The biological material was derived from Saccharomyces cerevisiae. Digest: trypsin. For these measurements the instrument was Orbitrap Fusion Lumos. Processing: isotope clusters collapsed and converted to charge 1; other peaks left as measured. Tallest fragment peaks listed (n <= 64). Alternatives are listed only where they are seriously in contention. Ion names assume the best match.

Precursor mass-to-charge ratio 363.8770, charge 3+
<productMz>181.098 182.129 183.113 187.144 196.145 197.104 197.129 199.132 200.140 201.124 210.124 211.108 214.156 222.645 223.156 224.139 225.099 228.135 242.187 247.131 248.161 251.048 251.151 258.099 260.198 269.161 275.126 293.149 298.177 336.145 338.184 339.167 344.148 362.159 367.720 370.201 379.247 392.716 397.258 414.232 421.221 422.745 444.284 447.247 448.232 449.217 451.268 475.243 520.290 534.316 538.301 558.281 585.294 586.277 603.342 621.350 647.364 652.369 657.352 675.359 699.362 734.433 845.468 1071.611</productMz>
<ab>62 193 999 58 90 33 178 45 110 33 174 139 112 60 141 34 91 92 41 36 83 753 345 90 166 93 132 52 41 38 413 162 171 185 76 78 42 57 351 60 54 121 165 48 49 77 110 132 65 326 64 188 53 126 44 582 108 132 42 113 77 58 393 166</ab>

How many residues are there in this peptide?
Length: 9 residues.

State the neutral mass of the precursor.
M = (m/z − 1.00728) × 3 = 1088.609 Da.

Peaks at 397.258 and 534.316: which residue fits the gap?
Observed 137.058, residue mass 137.059, matched to histidine (H).

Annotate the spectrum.
199.132 y3^2+; 200.140 a2; 210.124 b2-H2O; 211.108 b2-NH3; 228.135 b2; 242.187 y2-H2O; 260.198 y2; 338.184 b3-H2O; 339.167 b3-NH3; 344.148 int(SHH-H2O); 362.159 int(SHH); 367.720 y6^2+; 379.247 y3-H2O; 397.258 y3; 422.745 y7-H2O^2+; 451.268 b4-H2O; 475.243 int(ISHH); 534.316 y4; 538.301 b5-H2O; 603.342 y5-H2O; 621.350 y5; 675.359 b6-H2O; 734.433 y6; 845.468 y7-NH3

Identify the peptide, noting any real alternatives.
QVQISHHLK
Confidence: confident, 99%

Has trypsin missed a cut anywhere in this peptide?
No, none.

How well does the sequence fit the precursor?
Since the calculated m/z is 363.8770, the error works out to +0.1 ppm.